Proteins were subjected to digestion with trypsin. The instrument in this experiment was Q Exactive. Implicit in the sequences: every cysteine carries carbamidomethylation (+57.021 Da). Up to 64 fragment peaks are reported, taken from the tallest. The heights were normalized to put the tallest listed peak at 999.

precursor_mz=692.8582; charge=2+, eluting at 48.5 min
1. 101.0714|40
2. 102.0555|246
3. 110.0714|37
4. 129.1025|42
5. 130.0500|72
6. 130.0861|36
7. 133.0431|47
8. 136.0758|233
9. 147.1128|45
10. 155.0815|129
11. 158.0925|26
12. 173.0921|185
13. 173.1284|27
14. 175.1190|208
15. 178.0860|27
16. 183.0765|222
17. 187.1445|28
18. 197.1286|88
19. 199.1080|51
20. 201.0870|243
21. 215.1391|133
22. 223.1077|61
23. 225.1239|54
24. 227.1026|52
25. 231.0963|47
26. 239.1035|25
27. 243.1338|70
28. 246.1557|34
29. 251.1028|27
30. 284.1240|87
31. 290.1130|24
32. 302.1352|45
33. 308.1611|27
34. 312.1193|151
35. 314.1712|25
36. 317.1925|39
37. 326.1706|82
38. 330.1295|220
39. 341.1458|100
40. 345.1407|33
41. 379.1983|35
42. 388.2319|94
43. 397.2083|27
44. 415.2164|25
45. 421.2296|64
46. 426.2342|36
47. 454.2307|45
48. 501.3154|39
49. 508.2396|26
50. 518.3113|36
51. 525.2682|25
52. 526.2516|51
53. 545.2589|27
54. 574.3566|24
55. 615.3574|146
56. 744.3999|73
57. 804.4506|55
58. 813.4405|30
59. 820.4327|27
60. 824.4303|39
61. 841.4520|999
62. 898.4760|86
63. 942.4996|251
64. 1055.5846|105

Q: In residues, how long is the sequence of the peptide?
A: It has 13 residues.

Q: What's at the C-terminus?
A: R = arginine.

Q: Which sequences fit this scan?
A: EAELTPENIAAAR [0.99]

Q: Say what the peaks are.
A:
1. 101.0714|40 unassigned
2. 102.0555|246 a1
3. 110.0714|37 unassigned
4. 129.1025|42 unassigned
5. 130.0500|72 unassigned
6. 130.0861|36 unassigned
7. 133.0431|47 unassigned
8. 136.0758|233 unassigned
9. 147.1128|45 unassigned
10. 155.0815|129 unassigned
11. 158.0925|26 y1-NH3
12. 173.0921|185 a2
13. 173.1284|27 unassigned
14. 175.1190|208 y1
15. 178.0860|27 unassigned
16. 183.0765|222 b2-H2O
17. 187.1445|28 int LT-CO
18. 197.1286|88 int LT-H2O
19. 199.1080|51 int TP
20. 201.0870|243 b2
21. 215.1391|133 int LT
22. 223.1077|61 unassigned
23. 225.1239|54 int EL-H2O
24. 227.1026|52 int PE
25. 231.0963|47 unassigned
26. 239.1035|25 unassigned
27. 243.1338|70 int EL
28. 246.1557|34 y2
29. 251.1028|27 unassigned
30. 284.1240|87 unassigned
31. 290.1130|24 unassigned
32. 302.1352|45 a3
33. 308.1611|27 unassigned
34. 312.1193|151 b3-H2O
35. 314.1712|25 int AEL
36. 317.1925|39 y3
37. 326.1706|82 unassigned
38. 330.1295|220 b3
39. 341.1458|100 int PEN
40. 345.1407|33 unassigned
41. 379.1983|35 unassigned
42. 388.2319|94 y4
43. 397.2083|27 unassigned
44. 415.2164|25 int AELT
45. 421.2296|64 y8^2
46. 426.2342|36 unassigned
47. 454.2307|45 int PENI
48. 501.3154|39 y5
49. 508.2396|26 unassigned
50. 518.3113|36 unassigned
51. 525.2682|25 int PENIA
52. 526.2516|51 b5-H2O
53. 545.2589|27 unassigned
54. 574.3566|24 unassigned
55. 615.3574|146 y6
56. 744.3999|73 y7
57. 804.4506|55 unassigned
58. 813.4405|30 unassigned
59. 820.4327|27 unassigned
60. 824.4303|39 y8-NH3
61. 841.4520|999 y8
62. 898.4760|86 unassigned
63. 942.4996|251 y9
64. 1055.5846|105 y10

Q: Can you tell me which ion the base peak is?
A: For m/z 841.4520, the assignment is y8: the last 8 residues (PENIAAAR), charge 1+.

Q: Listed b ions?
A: b2 and b3.

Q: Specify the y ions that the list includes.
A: y1, y2, y3, y4, y5, y6, y7, y8, y9 and y10.

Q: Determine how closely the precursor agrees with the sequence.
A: Error in ppm: +1.8 (calculated m/z 692.8570).